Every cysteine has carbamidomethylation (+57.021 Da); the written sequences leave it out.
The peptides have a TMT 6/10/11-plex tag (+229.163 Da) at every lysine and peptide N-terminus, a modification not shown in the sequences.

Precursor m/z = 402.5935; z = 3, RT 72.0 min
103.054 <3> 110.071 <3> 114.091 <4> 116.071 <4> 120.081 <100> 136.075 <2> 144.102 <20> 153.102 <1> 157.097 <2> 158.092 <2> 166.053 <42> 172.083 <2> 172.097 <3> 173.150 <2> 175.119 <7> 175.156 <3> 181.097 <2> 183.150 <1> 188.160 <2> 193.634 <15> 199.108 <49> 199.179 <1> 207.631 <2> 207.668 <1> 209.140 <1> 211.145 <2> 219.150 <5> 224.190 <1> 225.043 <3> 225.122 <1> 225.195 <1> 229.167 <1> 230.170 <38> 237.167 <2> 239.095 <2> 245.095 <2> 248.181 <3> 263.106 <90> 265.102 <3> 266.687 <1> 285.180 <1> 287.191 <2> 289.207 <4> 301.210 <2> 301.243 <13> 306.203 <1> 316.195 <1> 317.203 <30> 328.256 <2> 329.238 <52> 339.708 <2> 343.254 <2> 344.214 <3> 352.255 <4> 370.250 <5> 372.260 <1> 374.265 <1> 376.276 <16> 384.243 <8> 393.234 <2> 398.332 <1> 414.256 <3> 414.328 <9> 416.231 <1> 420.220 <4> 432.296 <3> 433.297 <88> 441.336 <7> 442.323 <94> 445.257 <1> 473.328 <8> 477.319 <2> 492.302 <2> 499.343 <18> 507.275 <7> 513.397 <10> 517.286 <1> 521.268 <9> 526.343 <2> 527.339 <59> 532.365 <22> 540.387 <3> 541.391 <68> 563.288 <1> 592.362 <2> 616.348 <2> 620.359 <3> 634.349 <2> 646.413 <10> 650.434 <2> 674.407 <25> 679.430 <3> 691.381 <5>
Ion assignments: 120.081 -> imm F | 230.170 -> cleaved tag | 266.687 -> y3^2 | 289.207 -> a1 | 317.203 -> b1 | 376.276 -> y1 | 414.256 -> b2 | 433.297 -> y2 | 499.343 -> a3 | 527.339 -> b3 | 532.365 -> y3 | 646.413 -> a4 | 674.407 -> b4 | 679.430 -> y4
Suggested sequence: SPLFVGK [98%]
Mods: only the fixed ones; Precursor error: +0.1 ppm; Share of listed intensity explained: 39%; Bonds covered: 6 of 6; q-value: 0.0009; Source protein: Alpha-1-antiproteinase (SERPINA1, P34955); Protein's organism: Bos taurus

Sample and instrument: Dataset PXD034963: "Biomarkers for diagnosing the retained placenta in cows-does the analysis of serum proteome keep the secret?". Sampled organism(s): Bos taurus. Sample details: material: serum; time: 12-24 h after calving; mixed groups: retained placenta and physiologic puerperium samples plus pooled internal standard. Cleaved with trypsin. Mass spectrometer used: Q Exactive.